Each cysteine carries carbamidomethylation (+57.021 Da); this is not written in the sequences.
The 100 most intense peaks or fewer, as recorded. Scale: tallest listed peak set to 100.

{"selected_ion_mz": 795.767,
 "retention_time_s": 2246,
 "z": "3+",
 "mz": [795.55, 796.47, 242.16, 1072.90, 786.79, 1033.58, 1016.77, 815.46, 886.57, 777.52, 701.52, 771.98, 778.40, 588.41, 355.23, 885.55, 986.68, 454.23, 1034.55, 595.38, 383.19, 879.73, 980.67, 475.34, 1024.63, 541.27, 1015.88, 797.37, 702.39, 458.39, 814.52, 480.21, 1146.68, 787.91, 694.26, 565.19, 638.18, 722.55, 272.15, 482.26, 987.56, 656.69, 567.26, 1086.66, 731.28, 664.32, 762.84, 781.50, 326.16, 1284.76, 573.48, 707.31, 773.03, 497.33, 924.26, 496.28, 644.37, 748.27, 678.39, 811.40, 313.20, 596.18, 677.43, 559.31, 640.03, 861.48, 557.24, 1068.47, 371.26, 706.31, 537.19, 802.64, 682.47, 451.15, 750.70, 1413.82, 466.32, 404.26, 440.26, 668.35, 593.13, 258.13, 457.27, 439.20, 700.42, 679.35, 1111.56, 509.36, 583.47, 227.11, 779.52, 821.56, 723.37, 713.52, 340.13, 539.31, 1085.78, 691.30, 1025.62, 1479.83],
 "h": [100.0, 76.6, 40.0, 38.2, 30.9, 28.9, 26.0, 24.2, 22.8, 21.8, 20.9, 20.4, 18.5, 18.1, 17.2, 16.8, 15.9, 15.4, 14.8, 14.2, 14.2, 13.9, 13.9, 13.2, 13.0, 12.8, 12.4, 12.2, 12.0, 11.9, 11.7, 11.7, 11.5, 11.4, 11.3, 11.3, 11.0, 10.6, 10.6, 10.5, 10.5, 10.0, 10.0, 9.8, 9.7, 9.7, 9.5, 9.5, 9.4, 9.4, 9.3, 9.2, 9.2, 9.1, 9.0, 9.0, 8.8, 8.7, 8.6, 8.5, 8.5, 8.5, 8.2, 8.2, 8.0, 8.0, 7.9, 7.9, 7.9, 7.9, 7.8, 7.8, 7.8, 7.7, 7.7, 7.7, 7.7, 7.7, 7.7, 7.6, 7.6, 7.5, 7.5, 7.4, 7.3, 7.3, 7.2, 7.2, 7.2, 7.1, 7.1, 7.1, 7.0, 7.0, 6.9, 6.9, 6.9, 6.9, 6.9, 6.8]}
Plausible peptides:
- LQLADSSEKEAQVTALLLAQEK	0.99
PTMs: none | Theoretical neutral mass: 2384.2799 Da | Measured neutral mass: 2384.279 Da
What each peak is: b2+ 242.16 | y20++ 1072.90 | b15++ 786.79 | b15-H2O++ 777.52 | y6+ 701.52 | y5+ 588.41 | b3+ 355.23 | y8+ 885.55 | y9+ 986.68 | y16++ 879.73 | y18++ 980.67 | y4+ 475.34 | b5+ 541.27 | y19++ 1015.88 | y6+ 13C 702.39 | y7+ 814.52 | y9+ 13C 987.56 | y12+ 1284.76 | y13+ 1413.82 | y3+ 404.26 | y4-H2O+ 457.27 | b13++ 700.42 | y10+ 1085.78

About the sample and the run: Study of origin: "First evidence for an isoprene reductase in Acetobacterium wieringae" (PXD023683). Recorded for this sample: organism: enrichment culture (Acetobacterium wieringae and Comamonas sp.); material: cells; medium: H2/bicarbonate minimal medium; treatment: isoprene; time: 10 days. Proteins were subjected to digestion with trypsin. Acquisition details: instrument Orbitrap Fusion Lumos, fragmentation HCD. Low-resolution MS/MS; allow 0.5 m/z on fragment masses.